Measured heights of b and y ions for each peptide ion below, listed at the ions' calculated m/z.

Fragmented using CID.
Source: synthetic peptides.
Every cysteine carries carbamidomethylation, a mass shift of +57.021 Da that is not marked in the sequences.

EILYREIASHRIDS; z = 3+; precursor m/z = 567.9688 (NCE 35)
221.077 2 y2+
243.134 6 b2+
314.164 15 y5++
334.161 1 y3+
338.195 8 b5++
356.218 1 b3+
357.680 21 y6++
393.199 24 y7++
402.716 1 b6++
449.741 50 y8++
459.258 2 b7++
490.262 15 y4+
494.777 7 b8++
514.262 1 y9++
519.281 2 b4+
538.293 6 b9++
592.313 17 y10++
606.822 1 b10++
627.321 26 y5+
673.844 54 y11++
684.873 3 b11++
714.353 47 y6+
730.386 100 y12++
741.415 5 b12++
785.390 44 y7+
798.928 9 b13++
804.425 11 b6+
898.474 2 y8+
917.509 5 b7+
988.546 4 b8+
1027.517 1 y9+
1075.578 1 b9+
1212.637 1 b10+

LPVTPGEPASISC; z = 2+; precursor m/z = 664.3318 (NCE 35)
211.144 1 b2+
266.081 41 y2+
310.213 6 b3+
379.165 5 y3+
411.260 22 b4+
466.197 7 y4+
537.234 1 y5+
565.334 2 b6+
634.286 100 y6+
694.377 92 b7+
763.329 2 y7+
791.430 2 b8+
820.351 1 y8+
862.467 13 b9+
917.403 38 y9+
949.499 11 b10+
1018.451 19 y10+
1062.583 94 b11+
1117.519 1 y11+
1149.615 25 b12+

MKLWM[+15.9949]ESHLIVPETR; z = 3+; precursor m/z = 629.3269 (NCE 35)
187.117 1 b3++
203.108 1 y3++
260.143 9 b2+
276.167 33 y2+
280.157 1 b4++
301.169 1 y5++
353.674 1 b5++
357.711 1 y6++
373.227 8 b3+
405.209 1 y3+
414.253 1 y7++
418.196 1 b6++
461.712 1 b7++
502.262 65 y4+
526.298 13 y9++
530.241 30 b8++
559.306 4 b4+
586.783 35 b9++
590.820 3 y10++
601.330 47 y5+
643.325 30 b10++
664.337 9 y11++
692.859 49 b11++
706.341 2 b5+
714.414 55 y6+
741.386 2 b12++
757.377 40 y12++
813.919 100 y13++
827.499 21 y7+
835.384 7 b6+
856.431 1 b14++
877.967 12 y14++
922.416 3 b7+
964.557 3 y8+
1051.589 1 y9+
1059.475 5 b8+
1172.559 1 b9+
1180.632 1 y10+
1285.643 2 b10+
1327.667 1 y11+
1384.712 3 b11+
1513.747 1 y12+

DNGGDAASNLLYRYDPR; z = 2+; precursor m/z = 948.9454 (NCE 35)
272.172 18 y2+
287.099 1 b3+
459.147 1 b5+
530.184 1 b6+
548.301 1 y8++
550.262 1 y4+
601.221 1 b7+
605.322 1 y9++
684.357 1 y11++
688.253 1 b8+
706.363 1 y5+
719.875 2 y12++
777.389 1 y13++
802.296 1 b9+
834.410 1 y15++
861.890 1 b16++
869.426 1 y6+
891.432 11 y16++
982.510 1 y7+
1095.595 1 y8+
1191.528 1 b12+
1209.637 1 y9+
1347.629 1 b13+
1510.692 7 b14+
1553.771 1 y13+
1625.719 100 b15+
1722.772 1 b16+

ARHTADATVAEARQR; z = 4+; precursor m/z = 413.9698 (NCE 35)
122.406 1 b3+++
152.092 1 y2++
153.764 1 y3+++
156.089 1 b4+++
175.119 2 y1+
177.443 1 y4+++
183.106 2 b3++
228.146 3 b2+
230.143 1 y3++
233.630 11 b4++
244.137 1 y6+++
265.662 68 y4++
269.148 11 b5++
275.472 1 b8+++
277.159 1 y7+++
303.178 2 y2+
310.842 2 y8+++
326.662 24 b6++
330.183 2 y5++
332.174 1 b10+++
334.521 1 y9+++
362.180 12 b7++
365.204 9 b3+
365.701 22 y6++
375.188 1 b11+++
396.542 3 y11+++
398.867 8 b12+++
415.236 1 y7++
430.225 4 y12+++
450.901 1 b13+++
459.279 1 y3+
462.238 4 b9++
465.759 48 y8++
466.252 48 b4+
475.911 3 y13+++
493.587 2 b14+++
497.757 7 b10++
501.278 49 y9++
527.945 1 y14+++
530.316 1 y4+
537.289 3 b5+
558.791 100 y10++
562.278 13 b11++
594.310 10 y11++
644.834 3 y12++
652.316 2 b6+
659.358 1 y5+
713.363 1 y13++
723.353 2 b7+
730.395 1 y6+
791.414 1 y14++
824.401 1 b8+
829.464 1 y7+
923.469 1 b9+
994.506 1 b10+

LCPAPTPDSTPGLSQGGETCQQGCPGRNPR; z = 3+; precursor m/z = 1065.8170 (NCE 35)
300.172 1 y5++
371.175 1 b3+
386.215 1 y3+
428.714 1 y7++
442.212 7 b4+
457.225 1 y8++
521.254 1 y9++
539.265 1 b5+
542.316 1 y4+
585.283 1 y10++
599.337 1 y5+
640.312 2 b6+
696.390 1 y6+
715.822 2 y12++
737.365 1 b7+
780.344 1 y13++
852.392 4 b8+
856.421 1 y7+
913.442 5 y8+
939.424 1 b9+
1001.453 1 y18++
1040.472 2 b10+
1041.501 1 y9+
1137.525 1 b11+
1194.546 1 b12+
1307.630 1 b13+
1329.590 5 y11+
1394.662 1 b14+
1405.618 1 b27++
1430.638 1 y12+
1462.640 100 b28++
1511.166 1 b29++
1579.742 1 b16+
1616.702 1 y14+
1636.764 1 b17+
1765.806 1 b18+

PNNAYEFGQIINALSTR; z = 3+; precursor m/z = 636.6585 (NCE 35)
182.103 1 y3++
212.103 1 b2+
274.164 1 y5++
276.167 5 y2+
326.146 2 b3+
331.185 2 y6++
363.199 39 y3+
387.727 4 y7++
397.183 2 b4+
444.269 5 y8++
476.283 14 y4+
508.298 5 y9++
536.809 6 y10++
547.320 11 y5+
560.246 12 b5+
610.343 12 y11++
661.363 22 y6+
674.865 6 y12++
689.289 12 b6+
756.396 4 y13++
774.447 64 y7+
791.915 3 y14++
836.357 9 b7+
848.936 100 y15++
887.531 8 y8+
893.379 3 b8+
905.958 11 y16++
1015.589 1 y9+
1021.437 14 b9+
1072.611 1 y10+
1134.521 8 b10+
1219.679 1 y11+
1247.605 2 b11+
1348.722 1 y12+
1361.648 1 b12+
1432.686 1 b13+

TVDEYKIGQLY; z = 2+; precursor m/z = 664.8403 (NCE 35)
201.123 9 b2+
295.165 20 y2+
316.150 10 b3+
361.216 1 y6++
423.224 3 y3+
425.221 1 b7++
442.747 1 y7++
445.193 15 b4+
480.245 7 y4+
507.269 1 y8++
517.761 5 b9++
564.782 20 y9++
574.303 22 b10++
593.329 20 y5+
608.256 21 b5+
614.316 3 y10++
721.424 39 y6+
736.351 14 b6+
849.435 24 b7+
884.488 37 y7+
906.457 8 b8+
1013.530 13 y8+
1034.515 32 b9+
1128.557 100 y9+
1147.599 10 b10+
1227.626 1 y10+

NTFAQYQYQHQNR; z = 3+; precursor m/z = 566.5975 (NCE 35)
175.119 1 y1+
216.098 7 b2+
277.643 1 y4++
289.162 1 y2+
341.673 1 y5++
363.166 5 b3+
417.220 2 y3+
423.204 2 y6++
434.203 2 b4+
487.234 3 y7++
554.279 2 y4+
562.262 1 b5+
568.765 2 y8++
632.794 12 y9++
641.286 1 b10++
668.313 52 y10++
682.338 1 y5+
705.315 1 b11++
725.325 1 b6+
741.847 100 y11++
762.337 1 b12++
792.371 2 y12++
845.401 1 y6+
853.384 1 b7+
1016.447 1 b8+
1136.523 1 y8+
1264.582 1 y9+

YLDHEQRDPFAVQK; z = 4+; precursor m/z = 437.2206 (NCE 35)
138.089 1 y2++
147.113 2 y1+
187.624 1 y3++
223.142 1 y4++
265.124 1 b4++
275.171 2 y2+
277.155 5 b2+
296.676 1 y5++
314.819 1 b7+++
320.847 1 y8+++
329.645 1 b5++
345.203 2 y6++
353.161 19 b8+++
363.533 1 y9+++
374.240 9 y3+
385.512 3 b9+++
392.182 1 b3+
393.674 1 b6++
406.547 1 y10+++
445.277 15 y4+
452.234 6 y11+++
458.214 2 b11+++
471.725 1 b7++
480.767 1 y8++
491.237 100 b12+++
528.271 35 y13+++
529.239 53 b8++
529.241 53 b4+
533.923 1 b13+++
544.796 5 y9++
577.765 17 b9++
592.345 1 y5+
609.317 5 y10++
651.299 14 b10++
658.283 1 b5+
677.847 2 y11++
686.818 6 b11++
689.398 7 y6+
735.360 1 y12++
736.352 3 b12++
786.342 1 b6+
791.902 1 y13++
804.425 1 y7+
942.443 1 b7+
960.526 1 y8+
1057.470 1 b8+

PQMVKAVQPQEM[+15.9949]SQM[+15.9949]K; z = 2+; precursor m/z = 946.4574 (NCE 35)
294.148 1 y2+
357.159 6 b3+
422.207 1 y3+
456.228 10 b4+
509.239 2 y4+
554.303 1 b10++
569.747 1 y9++
584.323 7 b5+
619.281 1 y10++
655.360 7 b6+
656.274 5 y5+
692.342 1 b12++
718.847 3 y12++
735.858 1 b13++
754.428 29 b7+
768.381 2 y13++
785.317 5 y6+
799.887 1 b14++
833.902 7 y14++
873.405 5 b15++
882.487 100 b8+
897.931 2 y15++
979.539 2 b9+
1010.428 49 y8+
1107.598 3 b10+
1138.487 14 y9+
1236.641 6 b11+
1237.555 13 y10+
1308.592 23 y11+
1383.676 2 b12+
1436.687 9 y12+
1470.708 1 b13+
1535.756 2 y13+
1598.766 2 b14+
1666.796 1 y14+
1745.802 1 b15+

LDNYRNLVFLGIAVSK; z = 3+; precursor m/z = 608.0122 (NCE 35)
202.629 1 y4++
229.118 4 b2+
234.145 4 y2+
259.171 1 y5++
331.666 2 b5++
333.213 7 y3+
343.161 1 b3+
344.224 3 y7++
388.688 1 b6++
404.250 8 y4+
417.758 18 y8++
445.230 16 b7++
467.292 7 y9++
494.764 61 b8++
506.225 1 b4+
517.334 35 y5+
523.834 5 y10++
568.298 46 b9++
574.356 100 y6+
624.840 47 b10++
653.351 16 b11++
658.906 4 y12++
662.326 5 b5+
687.440 25 y7+
709.893 4 b12++
740.438 5 y13++
745.412 20 b13++
776.369 4 b6+
794.946 12 b14++
797.459 10 y14++
834.508 74 y8+
838.462 7 b15++
854.973 6 y15++
889.453 7 b7+
933.577 6 y9+
988.521 22 b8+
1046.661 1 y10+
1135.589 5 b9+

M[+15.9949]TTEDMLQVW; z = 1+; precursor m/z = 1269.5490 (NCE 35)
432.224 1 y3+
479.181 1 b4+
545.308 1 y4+
594.208 2 b5+
676.349 1 y5+
725.248 2 b6+
791.376 1 y6+
838.332 10 b7+
920.418 1 y7+
966.391 22 b8+
1021.466 2 y8+
1065.459 100 b9+
1122.514 1 y9+

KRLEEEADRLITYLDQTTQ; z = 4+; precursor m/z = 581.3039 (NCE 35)
219.462 1 b5+++
248.124 16 y2+
285.203 1 b2+
286.156 1 b7+++
324.498 1 b8+++
328.690 1 b5++
349.172 3 y3+
393.211 1 b6++
398.287 1 b3+
414.226 1 b10+++
428.730 1 b7++
451.921 2 b11+++
477.230 1 y4+
485.604 3 b12+++
486.243 3 b8++
527.330 2 b4+
564.294 3 b9++
592.257 2 y5+
615.995 15 b15+++
620.836 2 b10++
656.373 1 b5+
676.364 2 y11++
677.378 17 b11++
705.341 10 y6+
726.046 100 b18+++
732.038 3 y18+++
733.878 15 y12++
769.396 2 y13++
785.415 1 b6+
809.433 9 b13++
833.918 1 y14++
856.452 1 b7+
865.975 6 b14++
868.405 1 y7+
898.439 1 y15++
923.489 5 b15++
969.452 1 y8+
971.479 1 b8+
987.518 6 b16++
1038.042 2 b17++
1082.536 1 y9+
1127.580 1 b9+
1351.722 1 y11+
1466.749 1 y12+